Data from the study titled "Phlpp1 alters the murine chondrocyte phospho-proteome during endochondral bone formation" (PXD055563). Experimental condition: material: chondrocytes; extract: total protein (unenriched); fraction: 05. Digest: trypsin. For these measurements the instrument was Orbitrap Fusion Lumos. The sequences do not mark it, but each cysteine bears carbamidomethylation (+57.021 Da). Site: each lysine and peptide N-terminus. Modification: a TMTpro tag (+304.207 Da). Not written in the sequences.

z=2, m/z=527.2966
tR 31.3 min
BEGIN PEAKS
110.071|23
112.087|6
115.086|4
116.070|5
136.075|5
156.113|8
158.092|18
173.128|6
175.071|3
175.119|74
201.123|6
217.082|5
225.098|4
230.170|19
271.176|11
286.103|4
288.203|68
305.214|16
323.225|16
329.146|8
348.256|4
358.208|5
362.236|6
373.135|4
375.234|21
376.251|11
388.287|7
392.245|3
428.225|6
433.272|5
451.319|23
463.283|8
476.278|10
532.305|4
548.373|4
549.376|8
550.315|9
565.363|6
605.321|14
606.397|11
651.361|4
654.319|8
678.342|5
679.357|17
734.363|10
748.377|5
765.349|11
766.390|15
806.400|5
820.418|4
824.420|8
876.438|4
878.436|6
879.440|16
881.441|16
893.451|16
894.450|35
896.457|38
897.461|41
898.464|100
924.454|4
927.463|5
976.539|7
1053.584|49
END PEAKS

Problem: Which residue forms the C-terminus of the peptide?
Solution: The residue is arginine (R).

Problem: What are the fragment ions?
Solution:
ion	m/z
y(1) +R	175.119
y(2) +L	288.203
y(3) +S	375.234
y(6) +SSE	678.342
b(1) +A	376.251
b(2) +S	463.283
b(3) +S	550.315
b(4) +E	679.357
b(5) +S	766.390
y(1)-NH3	158.092
y(2)-NH3	271.176
y(3)-NH3	358.208
b(3)-H2O	532.305
b(5)-H2O	748.377
a(1)	348.256
a(4)	651.361
precursor	1053.584
imm(R-NH3)	112.087
whole tag	305.214

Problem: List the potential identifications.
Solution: ASSESLR (firm)

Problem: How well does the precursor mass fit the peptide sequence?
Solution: The m/z should be 527.2966 in theory, so the error is 0.0 ppm.

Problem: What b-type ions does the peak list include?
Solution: b1, b2, b3, b4 and b5.

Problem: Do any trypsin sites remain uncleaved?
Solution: Zero missed sites.

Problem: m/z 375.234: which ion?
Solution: Peak m/z 375.234 -> y(3): the last 3 residues (SLR), charge 1+.